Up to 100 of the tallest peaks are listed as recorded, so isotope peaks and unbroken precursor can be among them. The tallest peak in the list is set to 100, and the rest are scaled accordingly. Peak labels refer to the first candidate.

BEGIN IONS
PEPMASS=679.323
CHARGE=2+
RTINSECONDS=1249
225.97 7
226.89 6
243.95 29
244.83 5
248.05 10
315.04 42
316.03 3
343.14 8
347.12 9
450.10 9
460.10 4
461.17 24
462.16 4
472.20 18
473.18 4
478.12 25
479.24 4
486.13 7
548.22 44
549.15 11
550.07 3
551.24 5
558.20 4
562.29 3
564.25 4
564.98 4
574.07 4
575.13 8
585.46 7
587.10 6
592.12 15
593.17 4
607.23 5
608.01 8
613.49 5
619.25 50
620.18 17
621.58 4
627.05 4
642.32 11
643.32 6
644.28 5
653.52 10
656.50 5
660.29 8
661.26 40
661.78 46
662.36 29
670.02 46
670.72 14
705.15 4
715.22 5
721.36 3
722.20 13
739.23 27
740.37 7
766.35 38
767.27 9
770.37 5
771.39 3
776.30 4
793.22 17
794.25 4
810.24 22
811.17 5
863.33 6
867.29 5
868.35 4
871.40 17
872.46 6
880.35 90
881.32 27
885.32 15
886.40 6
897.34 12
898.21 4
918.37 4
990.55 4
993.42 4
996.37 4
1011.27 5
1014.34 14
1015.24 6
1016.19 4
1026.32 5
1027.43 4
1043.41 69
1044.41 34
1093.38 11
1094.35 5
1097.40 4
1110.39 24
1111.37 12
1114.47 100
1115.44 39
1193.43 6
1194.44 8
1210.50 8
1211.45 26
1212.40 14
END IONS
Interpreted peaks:
b(2)-H2O: 225.97
b(2): 243.95
y(2): 248.05
b(3): 315.04
y(3): 347.12
a(4): 450.10
b(4)-H2O: 460.10
y(4): 461.17
y(4) isotope: 462.16
b(4): 478.12
b(4) isotope: 479.24
y(5): 548.22
y(5) isotope: 549.15
a(5): 564.25
b(5)-H2O: 574.07
b(5)-NH3: 575.13
b(5): 592.12
b(5) isotope: 593.17
y(6): 619.25
y(6) isotope: 620.18
precursor-H2O++: 670.02
b(6)-NH3: 722.20
b(6): 739.23
b(6) isotope: 740.37
y(7): 766.35
y(7) isotope: 767.27
b(7)-NH3: 793.22
b(7)-NH3 isotope: 794.25
b(7): 810.24
b(7) isotope: 811.17
y(8)-NH3: 863.33
y(8): 880.35
y(8) isotope: 881.32
b(8): 897.34
b(8) isotope: 898.21
b(9)-H2O: 993.42
b(9): 1011.27
y(9): 1043.41
y(9) isotope: 1044.41
b(10)-NH3: 1093.38
b(10)-NH3 isotope: 1094.35
y(10)-NH3: 1097.40
b(10): 1110.39
b(10) isotope: 1111.37
y(10): 1114.47
y(10) isotope: 1115.44
b(11)-H2O: 1193.43
b(11)-NH3: 1194.44
b(11): 1211.45
b(11) isotope: 1212.40
Proposed peptide: DQAYNFASNVTK
Match probability: 0.99
Mods: none
Chemical formula: C59H88N16O21
Theoretical neutral mass: 1356.6310 Da
Matched intensity: 71%
Bond coverage: 10 of 11
Measured neutral mass: 1356.631 Da
Order taken from the database: D1-Q2

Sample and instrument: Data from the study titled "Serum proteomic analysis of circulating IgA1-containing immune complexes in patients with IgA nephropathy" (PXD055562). The study asks which serum proteins travel with IgA1 in circulating immune complexes in IgA nephropathy. Serum IgA1 from patients and healthy controls was purified and separated by size exclusion chromatography into three molecular forms: immune complexes, polymeric IgA1 and monomeric IgA1. Each form was proteolytically digested and its proteome profiled by LC-MS. Conditions of this sample: organism: Homo sapiens; material: blood serum; extract: polymeric IgA1 fraction. The proteins were cleaved with trypsin. Analysis was carried out on LTQ Orbitrap Velos. Low-resolution MS/MS; allow 0.5 m/z on fragment masses.